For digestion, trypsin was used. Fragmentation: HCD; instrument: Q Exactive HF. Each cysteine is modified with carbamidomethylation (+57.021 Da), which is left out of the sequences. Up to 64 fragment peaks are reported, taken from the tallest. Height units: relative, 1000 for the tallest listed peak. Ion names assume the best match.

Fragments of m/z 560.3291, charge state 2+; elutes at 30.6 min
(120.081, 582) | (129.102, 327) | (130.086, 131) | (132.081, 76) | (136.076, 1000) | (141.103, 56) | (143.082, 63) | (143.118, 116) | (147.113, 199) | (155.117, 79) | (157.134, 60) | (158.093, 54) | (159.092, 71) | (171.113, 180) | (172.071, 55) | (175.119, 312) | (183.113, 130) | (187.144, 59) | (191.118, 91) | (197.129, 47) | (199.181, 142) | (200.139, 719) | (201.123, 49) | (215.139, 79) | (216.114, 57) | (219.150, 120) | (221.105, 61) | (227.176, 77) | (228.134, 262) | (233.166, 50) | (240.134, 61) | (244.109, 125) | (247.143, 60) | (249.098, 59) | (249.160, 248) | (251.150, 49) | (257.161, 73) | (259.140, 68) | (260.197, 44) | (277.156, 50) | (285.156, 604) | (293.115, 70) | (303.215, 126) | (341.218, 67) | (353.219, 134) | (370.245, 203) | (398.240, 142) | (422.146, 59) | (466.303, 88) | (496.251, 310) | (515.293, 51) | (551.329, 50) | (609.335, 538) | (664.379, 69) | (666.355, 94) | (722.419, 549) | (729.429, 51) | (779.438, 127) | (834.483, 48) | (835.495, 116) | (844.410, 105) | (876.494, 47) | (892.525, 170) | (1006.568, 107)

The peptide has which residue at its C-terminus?
R, that is, arginine.

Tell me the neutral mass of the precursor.
Neutral mass = 2 × (m/z − 1.00728) = 1118.644 Da.

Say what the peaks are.
175.119 [y1 +R]; 496.251 [y4 +GYT]; 609.335 [y5 +I]; 722.419 [y6 +I]; 1006.568 [y9 +GNI]; 171.113 [b2 +LG]; 285.156 [b3 +N]; 398.240 [b4 +I]; 158.093 [y1-NH3]; 259.140 [y2-NH3]; 143.118 [a2]; 257.161 [a3]; 370.245 [a4]; 551.329 [prec-H2O++]; 172.071 [int(GN)]; 199.181 [int(II-CO)]; 200.139 [int(NI-CO)]; 227.176 [int(II)]; 228.134 [int(NI)]; 341.218 [int(NII)]; 136.076 [Y immonium]

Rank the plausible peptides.
LGNIIIGYTR
Estimated confidence: 0.99
Other candidates: nothing close

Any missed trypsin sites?
None present.

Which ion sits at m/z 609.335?
The ion y5 gives the peak at m/z 609.335; it corresponds to the last 5 residues (IGYTR), charge 1+.

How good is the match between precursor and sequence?
Error -1.0 ppm vs. calculated m/z 560.3297.

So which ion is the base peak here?
m/z 136.076 is identified as Y immonium, representing the immonium ion of tyrosine.